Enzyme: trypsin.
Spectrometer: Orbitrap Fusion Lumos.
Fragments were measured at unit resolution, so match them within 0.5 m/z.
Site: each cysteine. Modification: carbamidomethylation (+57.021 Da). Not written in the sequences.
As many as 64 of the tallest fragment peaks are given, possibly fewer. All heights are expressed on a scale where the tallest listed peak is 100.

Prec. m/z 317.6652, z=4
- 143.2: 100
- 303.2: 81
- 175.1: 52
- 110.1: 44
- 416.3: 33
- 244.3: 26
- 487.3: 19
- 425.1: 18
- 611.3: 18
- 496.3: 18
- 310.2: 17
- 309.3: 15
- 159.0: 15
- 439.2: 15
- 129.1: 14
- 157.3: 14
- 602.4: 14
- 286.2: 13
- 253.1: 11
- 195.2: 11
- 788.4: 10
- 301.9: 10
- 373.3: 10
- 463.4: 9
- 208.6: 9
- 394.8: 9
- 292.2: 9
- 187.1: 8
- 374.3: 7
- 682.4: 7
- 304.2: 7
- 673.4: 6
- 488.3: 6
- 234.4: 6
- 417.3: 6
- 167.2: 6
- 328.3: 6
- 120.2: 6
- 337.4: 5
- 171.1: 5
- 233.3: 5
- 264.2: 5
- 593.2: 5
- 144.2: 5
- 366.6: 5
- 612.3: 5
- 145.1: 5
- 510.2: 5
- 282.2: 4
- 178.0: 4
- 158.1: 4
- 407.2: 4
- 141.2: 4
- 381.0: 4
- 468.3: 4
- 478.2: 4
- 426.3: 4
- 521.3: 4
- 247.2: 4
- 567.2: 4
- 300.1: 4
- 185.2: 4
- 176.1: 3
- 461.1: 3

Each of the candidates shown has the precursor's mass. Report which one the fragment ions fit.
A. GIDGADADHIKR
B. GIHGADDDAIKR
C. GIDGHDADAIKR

C, namely GIDGHDADAIKR. Count of matched b and y ions: 13 for A, 11 for B and 19 for C.

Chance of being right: 0.99
Matched peaks:
a2: 143.2
y2: 303.2
y1: 175.1
imm. H: 110.1
y3: 416.3
y4^2: 244.3
y4: 487.3
y8^3: 309.3
y5: 602.4
b3 or y2-NH3: 286.2
y7: 788.4
y5^2: 301.9
y8^2: 463.4
y3^2: 208.6
y7^2: 394.8
y6: 673.4
y4 13C: 488.3
y3 13C: 417.3
y6^2: 337.4
b2: 171.1